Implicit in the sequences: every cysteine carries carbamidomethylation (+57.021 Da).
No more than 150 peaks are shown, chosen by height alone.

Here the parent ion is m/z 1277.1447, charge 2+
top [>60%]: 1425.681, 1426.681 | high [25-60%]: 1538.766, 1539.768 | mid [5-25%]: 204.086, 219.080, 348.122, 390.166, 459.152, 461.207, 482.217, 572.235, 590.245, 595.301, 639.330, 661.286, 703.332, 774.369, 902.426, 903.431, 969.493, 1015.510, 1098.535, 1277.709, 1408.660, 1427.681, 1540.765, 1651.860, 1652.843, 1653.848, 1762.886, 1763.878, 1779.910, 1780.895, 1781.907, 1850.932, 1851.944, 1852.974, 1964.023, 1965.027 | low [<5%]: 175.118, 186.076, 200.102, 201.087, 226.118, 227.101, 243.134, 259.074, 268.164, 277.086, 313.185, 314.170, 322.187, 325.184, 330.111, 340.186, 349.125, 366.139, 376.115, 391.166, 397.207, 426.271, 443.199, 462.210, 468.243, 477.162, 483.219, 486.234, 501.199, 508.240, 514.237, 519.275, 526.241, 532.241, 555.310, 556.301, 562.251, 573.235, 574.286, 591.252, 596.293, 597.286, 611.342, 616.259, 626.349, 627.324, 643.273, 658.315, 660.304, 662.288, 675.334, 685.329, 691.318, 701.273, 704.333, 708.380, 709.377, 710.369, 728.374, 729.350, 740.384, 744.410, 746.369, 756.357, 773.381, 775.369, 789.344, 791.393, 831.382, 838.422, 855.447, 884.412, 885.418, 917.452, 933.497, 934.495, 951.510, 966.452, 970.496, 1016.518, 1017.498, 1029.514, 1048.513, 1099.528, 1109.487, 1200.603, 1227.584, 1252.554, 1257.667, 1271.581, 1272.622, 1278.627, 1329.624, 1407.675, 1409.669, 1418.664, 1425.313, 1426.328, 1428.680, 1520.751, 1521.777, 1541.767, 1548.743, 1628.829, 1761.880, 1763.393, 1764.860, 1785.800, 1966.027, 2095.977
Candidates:
1) IEM[+15.9949]AELAQILPTEENFLLCFR [secure]
Modified residues: oxidation on M3 | Cleavages seen: 18 of 20 | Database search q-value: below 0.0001 | Protein match: Calretinin (Calb2, Q08331) | Position in protein: 83-103 | Residues whose order the peaks leave open: I1-E2, P11-T12
Fragment assignments: 175.12 is y1 | 200.10 is internal AQ | 201.09 is internal AE | 219.08 is internal M[+15.9949]A | 243.13 is b2 | 259.07 is internal EM[+15.9949]-H2O | 277.09 is internal EM[+15.9949] | 313.19 is internal LAQ | 314.17 is internal AEL | 322.19 is y2 | 330.11 is internal EM[+15.9949]A-H2O | 348.12 is internal EM[+15.9949]A | 349.13 is internal EM[+15.9949]A M+1 | 390.17 is b3 | 391.17 is b3 M+1 | 397.21 is b4-CH4SO | 426.27 is internal LAQI | 443.20 is b4-H2O | 461.21 is b4 | 462.21 is b4 M+1 | 477.16 is internal EM[+15.9949]AE | 482.22 is y3 | 483.22 is y3 M+1 | 562.25 is a5 | 572.24 is b5-H2O | 573.24 is b5-H2O M+1 | 590.25 is b5 | 591.25 is b5 M+1 | 595.30 is y4 | 639.33 is b6-CH4SO | 675.33 is a6 | 685.33 is b6-H2O | 703.33 is b6 | 704.33 is b6 M+1 | 708.38 is y5 | 709.38 is y5 M+1 | 710.37 is b7-CH4SO | 746.37 is a7 | 756.36 is b7-H2O | 774.37 is b7 | 775.37 is b7 M+1 | 838.42 is y6-NH3 | 855.45 is y6 | 884.41 is b8-H2O | 902.43 is b8 | 903.43 is b8 M+1 | 917.45 is y15-NH3²⁺ | 951.51 is b9-CH4SO | 969.49 is y7 | 970.50 is y7 M+1 | 1015.51 is b9 | 1016.52 is b9 M+1 | 1098.54 is y8 | 1227.58 is y9 | 1407.68 is y11-H2O | 1408.66 is y11-NH3 | 1409.67 is y11-NH3 M+1 | 1425.68 is y11 | 1426.68 is y11 M+1 | 1427.68 is y11 M+2 | 1428.68 is y11 M+3 | 1520.75 is y12-H2O | 1538.77 is y12 | 1539.77 is y12 M+1 | 1540.77 is y12 M+2 | 1541.77 is y12 M+3 | 1651.86 is y13 | 1761.88 is y14-H2O | 1762.89 is y14-NH3 | 1763.88 is y14-NH3 M+1 | 1779.91 is y14 | 1850.93 is y15 | 1851.94 is y15 M+1 | 1964.02 is y16 | 1965.03 is y16 M+1 | 1966.03 is y16 M+2

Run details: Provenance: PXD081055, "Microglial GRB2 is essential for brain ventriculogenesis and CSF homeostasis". The sample was taken from Mus musculus. The sample was digested using trypsin. Acquisition details: instrument Q Exactive Plus, fragmentation HCD.